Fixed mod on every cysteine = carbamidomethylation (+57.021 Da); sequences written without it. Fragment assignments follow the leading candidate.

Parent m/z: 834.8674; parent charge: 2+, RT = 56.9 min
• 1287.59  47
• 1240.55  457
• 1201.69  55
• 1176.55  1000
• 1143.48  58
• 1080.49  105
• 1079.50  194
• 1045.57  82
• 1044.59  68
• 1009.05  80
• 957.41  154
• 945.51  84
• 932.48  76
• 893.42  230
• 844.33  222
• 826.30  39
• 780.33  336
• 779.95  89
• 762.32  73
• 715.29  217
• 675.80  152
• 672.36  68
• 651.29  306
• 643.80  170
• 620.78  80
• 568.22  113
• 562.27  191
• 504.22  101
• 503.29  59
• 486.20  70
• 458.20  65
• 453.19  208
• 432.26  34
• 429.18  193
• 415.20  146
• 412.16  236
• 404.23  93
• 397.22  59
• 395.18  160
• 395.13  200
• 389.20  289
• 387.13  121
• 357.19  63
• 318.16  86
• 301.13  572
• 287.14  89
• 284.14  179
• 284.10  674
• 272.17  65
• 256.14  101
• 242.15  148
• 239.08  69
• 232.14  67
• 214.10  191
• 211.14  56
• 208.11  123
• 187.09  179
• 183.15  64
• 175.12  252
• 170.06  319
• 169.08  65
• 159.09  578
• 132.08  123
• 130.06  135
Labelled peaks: 159.09 immonium W, 175.12 y1+, 284.10 b2-NH3+, 301.13 b2+, 389.20 y3-CH4SO+, 397.22 PWL internal, 412.16 b3-NH3+, 429.18 b3+, 453.19 y3+, 504.22 y4-CH4SO+, 568.22 y4+, 620.78 y9++, 651.29 y5-CH4SO+, 675.80 y10-H2O++, 715.29 y5+, 780.33 y6-CH4SO+, 844.33 y6+, 893.42 y7-CH4SO+, 957.41 y7+, 1079.50 y8-CH4SO+, 1176.55 y9-CH4SO+, 1240.55 y9+
Interpretation: WNQPWLEFDMM(ox)R (0.50); WNQPWLEFDM(ox)MR (0.45)
The doubt is over which residue is modified.
Taxon: Homo sapiens

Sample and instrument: The sample was prepared from Homo sapiens. Digestion was done with trypsin. Fragmentation | HCD.